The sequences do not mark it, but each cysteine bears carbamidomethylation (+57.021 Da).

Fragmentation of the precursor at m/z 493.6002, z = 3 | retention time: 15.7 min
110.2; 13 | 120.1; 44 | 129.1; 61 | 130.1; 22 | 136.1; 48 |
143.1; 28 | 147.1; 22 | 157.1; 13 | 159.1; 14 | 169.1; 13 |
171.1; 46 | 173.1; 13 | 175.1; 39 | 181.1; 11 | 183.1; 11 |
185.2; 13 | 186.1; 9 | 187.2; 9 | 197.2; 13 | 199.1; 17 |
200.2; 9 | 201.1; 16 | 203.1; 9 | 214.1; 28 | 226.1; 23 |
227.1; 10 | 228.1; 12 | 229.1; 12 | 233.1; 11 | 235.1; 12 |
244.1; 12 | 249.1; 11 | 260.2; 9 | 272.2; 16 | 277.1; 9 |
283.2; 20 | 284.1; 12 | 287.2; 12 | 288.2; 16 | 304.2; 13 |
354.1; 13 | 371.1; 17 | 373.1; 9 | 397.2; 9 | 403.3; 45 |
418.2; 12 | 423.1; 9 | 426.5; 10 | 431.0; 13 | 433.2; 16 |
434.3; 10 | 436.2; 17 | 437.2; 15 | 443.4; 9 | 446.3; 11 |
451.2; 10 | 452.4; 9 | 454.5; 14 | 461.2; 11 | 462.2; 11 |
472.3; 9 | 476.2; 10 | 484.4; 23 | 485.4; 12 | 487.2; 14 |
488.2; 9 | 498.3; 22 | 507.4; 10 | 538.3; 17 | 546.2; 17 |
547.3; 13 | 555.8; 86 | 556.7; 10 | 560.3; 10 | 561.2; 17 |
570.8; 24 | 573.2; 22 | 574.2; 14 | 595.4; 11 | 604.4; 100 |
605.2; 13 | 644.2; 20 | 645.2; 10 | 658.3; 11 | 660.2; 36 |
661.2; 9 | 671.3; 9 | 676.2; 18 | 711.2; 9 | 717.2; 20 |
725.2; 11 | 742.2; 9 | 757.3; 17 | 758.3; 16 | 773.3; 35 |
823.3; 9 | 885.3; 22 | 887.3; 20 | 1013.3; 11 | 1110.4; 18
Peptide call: VATPPQQLAHFNR
Assignment confidence: 99%
Mods: none | Chemical formula: C66H103N21O18 | Calculated monoisotopic mass: 1477.7790 Da | Error: -0.2 ppm | Intensity explained: 33% | Bond coverage: 10 of 12 | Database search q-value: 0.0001 | Protein match: Actin-related protein 8 (Arp8, Q9VX09) | Residues: 120-132 | Protein's organism: Drosophila melanogaster | Observed mass: 1477.779 Da | Residues whose order the peaks leave open: V1-A2, F11-N12
Peaks accounted for: 120.1 imm(F), 143.1 a2, 171.1 b2, 175.1 y1, 244.1 a3, 272.2 b3, 403.3 y10^3, 418.2 b8^2 or y3-H2O, 436.2 y3, 443.4 y7^2, 507.4 y8^2, 555.8 y9^2, 573.2 y4, 604.4 y10^2, 644.2 y5, 645.2 y5 13C, 757.3 y6, 885.3 y7, 1013.3 y8, 1110.4 y9

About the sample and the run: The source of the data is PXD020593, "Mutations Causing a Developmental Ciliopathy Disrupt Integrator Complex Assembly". Organisms in this study: Drosophila melanogaster and Homo sapiens. Sample conditions: strain: S2. enzyme=trypsin. Recorded on Orbitrap Fusion. Expect fragment mass errors of up to 0.5 m/z.